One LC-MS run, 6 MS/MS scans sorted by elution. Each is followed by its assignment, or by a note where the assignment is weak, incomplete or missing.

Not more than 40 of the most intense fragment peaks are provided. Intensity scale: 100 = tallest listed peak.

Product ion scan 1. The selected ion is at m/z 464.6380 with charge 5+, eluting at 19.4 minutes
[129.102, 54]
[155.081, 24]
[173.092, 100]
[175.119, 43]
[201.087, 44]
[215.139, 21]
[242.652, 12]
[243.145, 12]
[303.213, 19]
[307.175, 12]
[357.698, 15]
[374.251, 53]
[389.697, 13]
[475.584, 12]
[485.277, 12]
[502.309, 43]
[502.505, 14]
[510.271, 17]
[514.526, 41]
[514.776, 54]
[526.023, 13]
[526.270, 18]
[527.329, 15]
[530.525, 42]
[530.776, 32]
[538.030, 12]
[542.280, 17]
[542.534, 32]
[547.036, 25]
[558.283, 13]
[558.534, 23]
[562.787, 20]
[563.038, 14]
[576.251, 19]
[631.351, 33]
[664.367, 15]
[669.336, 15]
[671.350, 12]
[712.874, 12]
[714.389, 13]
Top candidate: AEIERKLAEKDEEM(+15.99)EQAKR, 0.99
Modified residues: oxidation on M14 | Bond coverage: 9 of 18
Assigned peaks: 173.092 is a2; 175.119 is y1; 201.087 is b2; 303.213 is y2; 307.175 is y5-H2O++; 357.698 is y6-CH4SO++; 374.251 is y3; 389.697 is y6++; 502.309 is y4; 527.329 is internal-IERK; 576.251 is y9++; 631.351 is y5; 669.336 is y16+++; 714.389 is y6-CH4SO

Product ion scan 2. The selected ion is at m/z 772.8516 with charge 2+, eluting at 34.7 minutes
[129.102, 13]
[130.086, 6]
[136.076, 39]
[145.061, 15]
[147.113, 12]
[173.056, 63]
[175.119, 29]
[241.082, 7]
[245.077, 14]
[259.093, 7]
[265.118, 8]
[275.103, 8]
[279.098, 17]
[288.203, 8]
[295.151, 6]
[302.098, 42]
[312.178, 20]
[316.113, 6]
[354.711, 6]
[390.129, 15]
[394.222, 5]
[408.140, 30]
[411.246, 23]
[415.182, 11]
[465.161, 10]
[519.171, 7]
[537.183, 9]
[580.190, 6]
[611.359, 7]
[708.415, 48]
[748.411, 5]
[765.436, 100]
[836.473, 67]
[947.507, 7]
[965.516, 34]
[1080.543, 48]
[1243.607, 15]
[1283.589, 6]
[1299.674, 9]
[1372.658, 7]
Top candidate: (+43.01)-Q(+0.98)EYDEAGPSIVHR, 0.99
Modified residues: carbamylation on the N-terminus and deamidation on Q1 | Bond coverage: 11 of 12
Assigned peaks: 136.076 is Y immonium; 145.061 is a1; 173.056 is b1; 175.119 is y1; 245.077 is internal-DE; 279.098 is internal-YD; 295.151 is y2-NH3; 302.098 is b2; 312.178 is y2; 316.113 is internal-DEA; 354.711 is y6++; 390.129 is internal-EYD-H2O; 394.222 is y3-NH3; 408.140 is internal-EYD; 411.246 is y3; 465.161 is b3; 537.183 is internal-EYDE; 580.190 is b4; 611.359 is y5; 708.415 is y6; 748.411 is y7-NH3; 765.436 is y7; 836.473 is y8; 947.507 is y9-H2O; 965.516 is y9; 1080.543 is y10; 1243.607 is y11; 1372.658 is y12

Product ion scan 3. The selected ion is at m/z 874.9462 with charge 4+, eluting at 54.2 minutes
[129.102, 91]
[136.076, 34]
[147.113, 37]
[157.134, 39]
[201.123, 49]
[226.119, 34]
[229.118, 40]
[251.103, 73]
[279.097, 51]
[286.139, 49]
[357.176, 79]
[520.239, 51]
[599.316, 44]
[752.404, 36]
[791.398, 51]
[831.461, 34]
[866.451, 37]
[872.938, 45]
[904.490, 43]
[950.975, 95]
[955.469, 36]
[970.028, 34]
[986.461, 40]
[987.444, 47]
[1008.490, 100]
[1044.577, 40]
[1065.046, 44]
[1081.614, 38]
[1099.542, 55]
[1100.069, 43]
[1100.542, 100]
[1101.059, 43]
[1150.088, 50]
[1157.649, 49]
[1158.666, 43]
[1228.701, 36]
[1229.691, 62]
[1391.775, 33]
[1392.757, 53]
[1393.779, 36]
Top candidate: AAQSQLSQGDLVVAIDGVNTDTMTHLEAQN(+0.98)KIK, 0.55 or AAQSQLSQGDLVVAIDGVNTDTMTHLEAQ(+0.98)NKIK, 0.35
The site of the modification is ambiguous.
Assigned peaks (first sequence): 129.102 is y1-H2O; 147.113 is y1; 286.139 is internal-GDL; 357.176 is internal-AIDG; 599.316 is b6; 831.461 is y7; 872.938 is y15++; 950.975 is y17++; 986.461 is b10; 1008.490 is y18++; 1065.046 is y19++; 1081.614 is y9; 1099.542 is b11; 1100.542 is y20++; 1150.088 is y21++

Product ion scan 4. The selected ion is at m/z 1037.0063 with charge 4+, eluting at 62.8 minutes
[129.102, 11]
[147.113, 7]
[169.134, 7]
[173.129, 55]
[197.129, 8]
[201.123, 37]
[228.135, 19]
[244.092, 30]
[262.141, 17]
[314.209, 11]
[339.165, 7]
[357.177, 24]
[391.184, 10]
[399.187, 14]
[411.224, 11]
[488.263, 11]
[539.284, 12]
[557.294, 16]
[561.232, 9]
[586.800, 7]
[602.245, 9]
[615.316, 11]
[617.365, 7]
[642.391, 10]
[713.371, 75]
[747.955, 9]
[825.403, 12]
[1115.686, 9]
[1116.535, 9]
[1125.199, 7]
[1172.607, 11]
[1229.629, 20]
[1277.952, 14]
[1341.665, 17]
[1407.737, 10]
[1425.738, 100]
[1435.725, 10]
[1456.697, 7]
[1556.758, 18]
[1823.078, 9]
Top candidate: SLLNEIESIYDERQEQATEENAGVPVGPHLSLAYEDK at M+1, 0.90
Modified residues: none | Bond coverage: 10 of 36
Assigned peaks: 129.102 is y1-H2O; 147.113 is y1; 169.134 is internal-VP-CO; 173.129 is a2; 197.129 is internal-VP; 201.123 is b2; 228.135 is internal-LN; 244.092 is internal-NE; 262.141 is y2; 314.209 is b3; 339.165 is internal-LNE-H2O; 357.177 is internal-LNE; 391.184 is y3; 411.224 is b4-NH3; 488.263 is internal-PVGPH; 539.284 is b5-H2O; 557.294 is b5; 586.800 is y10++; 615.316 is y11++; 713.371 is y13++; 825.403 is y7; 1116.535 is b19-NH3++; 1172.607 is y10; 1229.629 is y11; 1407.737 is y13-H2O; 1425.738 is y13

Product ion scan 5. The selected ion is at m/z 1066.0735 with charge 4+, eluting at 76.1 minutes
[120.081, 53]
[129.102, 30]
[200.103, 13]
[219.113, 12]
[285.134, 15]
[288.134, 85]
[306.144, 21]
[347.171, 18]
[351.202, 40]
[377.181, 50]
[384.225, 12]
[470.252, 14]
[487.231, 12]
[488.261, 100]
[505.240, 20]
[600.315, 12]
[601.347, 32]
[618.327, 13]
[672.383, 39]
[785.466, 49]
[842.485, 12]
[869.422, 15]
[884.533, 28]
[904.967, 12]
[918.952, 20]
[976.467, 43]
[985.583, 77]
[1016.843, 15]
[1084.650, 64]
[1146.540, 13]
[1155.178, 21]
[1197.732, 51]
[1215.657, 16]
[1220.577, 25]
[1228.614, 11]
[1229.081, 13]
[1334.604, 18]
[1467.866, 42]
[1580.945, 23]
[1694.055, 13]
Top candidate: GTFAQLSELHC(+57.02)DKLHVDPENFKLLGNVLVTVLAIHFGK at M+1, 0.90
Modified residues: carbamidomethylation on C11 | Bond coverage: 19 of 37
Assigned peaks: 120.081 is F immonium; 129.102 is y1-H2O; 200.103 is internal-AQ; 219.113 is internal-FA; 285.134 is internal-HF; 288.134 is b3-H2O; 306.144 is b3; 347.171 is internal-FAQ; 351.202 is y3; 377.181 is b4; 384.225 is internal-LGNV; 470.252 is y4-H2O; 487.231 is b5-H2O; 488.261 is y4; 505.240 is b5; 600.315 is b6-H2O; 601.347 is y5; 618.327 is b6; 672.383 is y6; 785.466 is y7; 869.422 is b15++; 884.533 is y8; 918.952 is b16++; 976.467 is b17++; 985.583 is y9; 1084.650 is y10; 1146.540 is b20++; 1155.178 is y21++; 1197.732 is y11; 1467.866 is y14; 1580.945 is y15

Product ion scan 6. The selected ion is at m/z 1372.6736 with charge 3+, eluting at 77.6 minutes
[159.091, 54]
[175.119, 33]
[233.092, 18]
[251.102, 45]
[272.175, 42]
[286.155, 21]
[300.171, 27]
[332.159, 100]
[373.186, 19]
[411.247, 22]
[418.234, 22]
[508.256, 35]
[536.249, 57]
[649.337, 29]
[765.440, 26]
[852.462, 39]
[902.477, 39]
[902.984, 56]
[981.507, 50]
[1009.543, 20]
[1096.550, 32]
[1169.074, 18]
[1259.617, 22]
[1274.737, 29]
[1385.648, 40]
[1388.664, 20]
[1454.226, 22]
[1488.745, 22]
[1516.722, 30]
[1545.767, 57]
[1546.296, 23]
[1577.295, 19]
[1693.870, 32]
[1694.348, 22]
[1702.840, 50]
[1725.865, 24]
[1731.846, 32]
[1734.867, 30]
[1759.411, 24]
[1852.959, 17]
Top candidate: YSVWIGGSILASLSTFQQM(+15.99)WISKQEYDESGPSIVHR, 0.90
Modified residues: oxidation on M19 | Bond coverage: 14 of 35
Assigned peaks: 159.091 is W immonium; 175.119 is y1; 233.092 is b2-H2O; 251.102 is b2; 272.175 is internal-WI-CO; 286.155 is internal-VW; 300.171 is internal-WI; 332.159 is b3-H2O; 373.186 is internal-SVW; 411.247 is y3; 508.256 is a4; 536.249 is b4; 649.337 is b5; 765.440 is y7; 852.462 is y8; 981.507 is y9; 1096.550 is y10; 1259.617 is y11; 1388.664 is y12; 1516.722 is y13; 1577.295 is y27++; 1725.865 is y31-NH3++; 1731.846 is y15

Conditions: The specimen is from Homo sapiens. Enzyme used for proteolysis: trypsin. Fragmentation: HCD.